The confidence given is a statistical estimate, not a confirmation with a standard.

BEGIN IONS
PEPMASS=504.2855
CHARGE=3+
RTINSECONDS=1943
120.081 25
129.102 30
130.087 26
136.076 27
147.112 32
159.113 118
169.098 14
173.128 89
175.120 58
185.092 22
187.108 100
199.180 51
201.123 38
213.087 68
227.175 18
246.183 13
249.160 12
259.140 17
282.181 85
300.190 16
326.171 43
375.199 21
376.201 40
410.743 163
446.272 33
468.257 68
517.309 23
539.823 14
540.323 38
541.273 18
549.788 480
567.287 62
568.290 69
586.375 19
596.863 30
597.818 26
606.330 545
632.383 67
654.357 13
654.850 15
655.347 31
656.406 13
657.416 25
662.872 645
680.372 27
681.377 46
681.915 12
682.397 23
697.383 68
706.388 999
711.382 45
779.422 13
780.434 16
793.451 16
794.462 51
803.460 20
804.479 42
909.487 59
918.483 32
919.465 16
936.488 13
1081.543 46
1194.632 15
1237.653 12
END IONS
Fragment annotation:
175.12  y1
446.27  y4
517.31  y5
410.74  y7^2+
468.26  y8^2+
549.79  y9^2+
606.33  y10^2+
662.87  y11^2+
706.39  y12^2+
187.11  b2
300.19  b3
259.14  y2-NH3
918.48  y8-NH3
1081.54  y9-NH3
541.27  y9-NH3^2+
1194.63  y10-NH3
597.82  y10-NH3^2+
654.36  y11-NH3^2+
697.38  y12-H2O^2+
169.10  b2-H2O
282.18  b3-H2O
159.11  a2
173.13  int SL-CO
199.18  int LL-CO
201.12  int SL
227.18  int LL
120.08  imm F
136.08  imm Y
Call: VSLLYDRFAGLTR
ID confidence: 99%
PTMs: none
Bonds covered: 9 of 12
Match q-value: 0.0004
Organism: Akkermansia muciniphila
Observed mass: 1509.835 Da
Order not shown by the fragments: R7-F8, G10-T12

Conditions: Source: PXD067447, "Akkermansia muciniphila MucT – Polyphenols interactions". Origin (species): Akkermansia muciniphila ATCC BAA-835. Recorded for this sample: strain: MucT (ATCC BAA-835); material: cells; medium: basal medium; treatment: vehicle control; time: 21 h. Enzymatic digestion was performed using trypsin. MS/MS on Orbitrap Exploris 480, fragmentation by HCD.